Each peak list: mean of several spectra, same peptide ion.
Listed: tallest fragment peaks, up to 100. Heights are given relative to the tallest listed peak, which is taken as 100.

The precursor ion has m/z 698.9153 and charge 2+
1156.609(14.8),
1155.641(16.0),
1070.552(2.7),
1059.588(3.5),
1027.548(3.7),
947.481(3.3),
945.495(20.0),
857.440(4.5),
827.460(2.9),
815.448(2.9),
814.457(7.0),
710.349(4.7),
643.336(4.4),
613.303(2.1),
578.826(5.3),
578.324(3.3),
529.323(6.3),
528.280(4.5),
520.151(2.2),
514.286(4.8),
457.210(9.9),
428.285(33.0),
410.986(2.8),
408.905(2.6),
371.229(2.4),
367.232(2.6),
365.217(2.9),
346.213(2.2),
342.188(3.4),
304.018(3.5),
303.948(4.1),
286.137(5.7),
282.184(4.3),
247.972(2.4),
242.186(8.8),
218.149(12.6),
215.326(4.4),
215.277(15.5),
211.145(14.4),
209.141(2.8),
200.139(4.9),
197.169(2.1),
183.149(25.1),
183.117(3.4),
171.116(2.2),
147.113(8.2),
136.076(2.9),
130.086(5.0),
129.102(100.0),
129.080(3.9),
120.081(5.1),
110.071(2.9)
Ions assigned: y1-H2O 129.102 | y4 428.285 | y11 1155.641 | y2 218.149 | PIMD internal 457.210 | b2 242.186 | y1 147.113 | y8 814.457 | DGL internal 286.137 | y1-NH3 130.086 | y2-H2O 200.139 | PIA internal 282.184 | PIM internal 342.188 | y11 2+ 578.324 | y8 isotope 815.448
Proposed peptides:
1. IKPIMDGLTPIAK (0.99)
Modifications: none
Backbone bonds with an ion: 5 of 12
Protein: PTS system galactitol-specific EIIC component (gatC, P69831)
Residues: 264-276
Species: Escherichia coli

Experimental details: Species of origin: Escherichia coli. Fragmentation type: HCD.